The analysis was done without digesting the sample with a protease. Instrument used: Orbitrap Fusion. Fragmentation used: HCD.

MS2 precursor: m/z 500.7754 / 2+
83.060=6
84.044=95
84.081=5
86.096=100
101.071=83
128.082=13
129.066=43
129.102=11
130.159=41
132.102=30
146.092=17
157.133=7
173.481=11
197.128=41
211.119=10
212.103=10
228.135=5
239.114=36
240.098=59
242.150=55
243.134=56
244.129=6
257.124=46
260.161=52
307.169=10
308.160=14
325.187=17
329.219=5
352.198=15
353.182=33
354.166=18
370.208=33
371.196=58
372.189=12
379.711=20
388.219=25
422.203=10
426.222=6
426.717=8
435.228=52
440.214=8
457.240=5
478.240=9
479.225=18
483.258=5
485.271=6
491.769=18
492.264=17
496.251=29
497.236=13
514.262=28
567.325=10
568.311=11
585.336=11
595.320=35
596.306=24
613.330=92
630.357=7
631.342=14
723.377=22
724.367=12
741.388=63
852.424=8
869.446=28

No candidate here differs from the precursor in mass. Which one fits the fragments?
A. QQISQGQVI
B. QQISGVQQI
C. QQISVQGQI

B
Number of matched b and y ions: 6 for A, 11 for B and 8 for C.

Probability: 99%
Fragment annotation: 84.044 = imm. Q-17; 86.096 = imm. L/I; 101.071 = a1; 132.102 = y1; 228.135 = VQ internal; 239.114 = b2-18; 240.098 = b2-17; 242.150 = y2-18; 243.134 = y2-17; 244.129 = SGV internal; 257.124 = b2; 260.161 = y2; 352.198 = b3-18; 353.182 = b3-17; 370.208 = b3; 371.196 = y3-17; 372.189 = SGVQ internal; 388.219 = y3; 440.214 = b4-17; 457.240 = b4; 491.769 = prec-18^2; 492.264 = prec-17^2; 496.251 = b5-18; 497.236 = b5-17; 514.262 = b5; 585.336 = a6; 595.320 = b6-18; 596.306 = b6-17; 613.330 = b6; 631.342 = y6; 723.377 = b7-18; 724.367 = b7-17; 741.388 = b7; 852.424 = b8-17; 869.446 = b8